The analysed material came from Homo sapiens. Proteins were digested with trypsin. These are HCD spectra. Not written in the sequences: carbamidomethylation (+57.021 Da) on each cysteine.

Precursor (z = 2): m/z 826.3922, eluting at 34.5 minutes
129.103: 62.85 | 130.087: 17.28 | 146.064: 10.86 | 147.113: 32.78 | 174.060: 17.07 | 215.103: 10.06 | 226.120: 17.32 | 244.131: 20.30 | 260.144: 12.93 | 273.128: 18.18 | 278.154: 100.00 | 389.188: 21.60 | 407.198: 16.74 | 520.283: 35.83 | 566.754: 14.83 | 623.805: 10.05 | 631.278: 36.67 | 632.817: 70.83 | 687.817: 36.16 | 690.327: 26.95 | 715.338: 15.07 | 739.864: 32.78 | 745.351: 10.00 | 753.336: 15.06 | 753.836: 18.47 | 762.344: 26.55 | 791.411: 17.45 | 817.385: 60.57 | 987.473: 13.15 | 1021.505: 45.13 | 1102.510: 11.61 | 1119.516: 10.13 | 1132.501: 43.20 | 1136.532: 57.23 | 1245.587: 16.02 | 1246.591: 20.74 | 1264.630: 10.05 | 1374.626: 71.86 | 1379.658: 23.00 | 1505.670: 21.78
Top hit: [+42.0106]-MVDKDTERDIEMK (99%)
Precursor mass error: +6.4 ppm
Order not fixed by the main ion series: T6-E7, R8-D9
What each peak is: [(147.113, "y1"), (278.154, "y2"), (407.198, "y3"), (520.283, "y4"), (791.411, "y6"), (1021.505, "y8"), (1136.532, "y9"), (1264.630, "y10"), (632.817, "y10 2+"), (1379.658, "y11"), (690.327, "y11 2+"), (739.864, "y12 2+"), (174.060, "b1"), (273.128, "b2"), (631.278, "b5"), (1132.501, "b9"), (566.754, "b9 2+"), (1245.587, "b10"), (1374.626, "b11"), (687.817, "b11 2+"), (1505.670, "b12"), (753.336, "b12 2+"), (129.103, "y1-H2O"), (130.087, "y1-NH3"), (260.144, "y2-H2O"), (389.188, "y3-H2O"), (146.064, "a1"), (817.385, "precursor-H2O 2+"), (215.103, "VD internal"), (244.131, "DK internal"), (753.836, "b12 2+ 13C"), (1246.591, "b10 13C")]